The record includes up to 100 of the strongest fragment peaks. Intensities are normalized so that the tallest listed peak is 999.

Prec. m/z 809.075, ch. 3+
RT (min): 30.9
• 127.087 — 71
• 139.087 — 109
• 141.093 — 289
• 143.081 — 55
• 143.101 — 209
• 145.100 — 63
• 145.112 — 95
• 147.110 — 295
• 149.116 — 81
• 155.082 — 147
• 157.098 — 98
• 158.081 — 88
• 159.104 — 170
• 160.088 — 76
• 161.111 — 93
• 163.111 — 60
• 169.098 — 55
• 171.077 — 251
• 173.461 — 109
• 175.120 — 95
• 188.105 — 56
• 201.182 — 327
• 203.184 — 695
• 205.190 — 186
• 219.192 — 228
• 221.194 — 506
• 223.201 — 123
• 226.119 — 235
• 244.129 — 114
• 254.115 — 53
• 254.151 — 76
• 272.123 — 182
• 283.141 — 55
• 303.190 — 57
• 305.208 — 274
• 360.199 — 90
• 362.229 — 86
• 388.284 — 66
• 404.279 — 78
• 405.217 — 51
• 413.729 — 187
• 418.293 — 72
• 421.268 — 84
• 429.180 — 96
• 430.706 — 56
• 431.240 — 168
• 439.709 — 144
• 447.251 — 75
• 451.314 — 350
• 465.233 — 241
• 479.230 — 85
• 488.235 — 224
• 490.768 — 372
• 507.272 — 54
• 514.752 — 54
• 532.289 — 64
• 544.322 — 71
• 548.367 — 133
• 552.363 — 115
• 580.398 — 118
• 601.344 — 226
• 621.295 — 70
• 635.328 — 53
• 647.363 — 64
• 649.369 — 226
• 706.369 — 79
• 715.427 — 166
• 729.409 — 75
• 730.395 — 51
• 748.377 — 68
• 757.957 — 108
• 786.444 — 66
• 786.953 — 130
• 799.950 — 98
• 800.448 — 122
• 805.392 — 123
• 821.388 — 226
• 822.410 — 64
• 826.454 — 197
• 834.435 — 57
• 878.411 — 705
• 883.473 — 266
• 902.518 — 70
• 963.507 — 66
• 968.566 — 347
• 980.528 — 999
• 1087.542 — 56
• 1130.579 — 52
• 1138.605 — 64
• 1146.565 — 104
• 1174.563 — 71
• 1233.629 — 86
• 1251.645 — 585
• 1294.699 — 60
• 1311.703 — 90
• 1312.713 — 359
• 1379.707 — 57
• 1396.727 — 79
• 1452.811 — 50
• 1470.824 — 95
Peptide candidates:
* [iTRAQ8plex]-GSP[Oxidation]GADGP[Oxidation]AGAP[Oxidation]GTPGPQGIAGQR, 0.60
Precursor neutral mass: 2424.203 Da
Peak annotations: 980.53: y10; 1251.65: y13; 490.77: y10^2; 883.47: y9; 601.34: y6; 826.45: y8; 413.73: y8^2; 272.12: internal-P[Oxidation]GT; 431.24: y4; 805.39: b6; 1146.57: a11; 175.12: y1; 360.20: y3; 1233.63: y13-H2O; 362.23: b1; 421.27: a2; 729.41: y7; 1174.56: b11; 544.32: y5; 963.51: y10-NH3; 1138.61: y12; 532.29: y11-H2O^2; 1379.71: y15; 283.14: internal-GPQ; 254.12: internal-P[Oxidation]GT-H2O; 405.22: y8-NH3^2

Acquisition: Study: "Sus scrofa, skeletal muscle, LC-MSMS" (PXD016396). The sample was taken from Sus scrofa domesticus. Weaned piglets were fed a control diet (1.31% lysine), a lysine-deficient diet (0.83%), or a lysine-deficient diet followed by rescue with the control level, to test whether satellite cells and the mTORC1 pathway mediate lysine-driven muscle growth. Longissimus dorsi muscle from day 28 was analysed by 8-plex iTRAQ proteomics, with the three diet groups multiplexed in each run. Conditions of this sample: run type: fraction series; strain: Duroc x Landrace x Large White crossbred; material: longissimus dorsi skeletal muscle; multiplexed diets: control (1.31% lysine), lysine deficiency (0.83% lysine), lysine rescue, pooled reference; fraction: 10. Protease for the digest: trypsin. Precursors were fragmented using HCD; instrument: Orbitrap Fusion.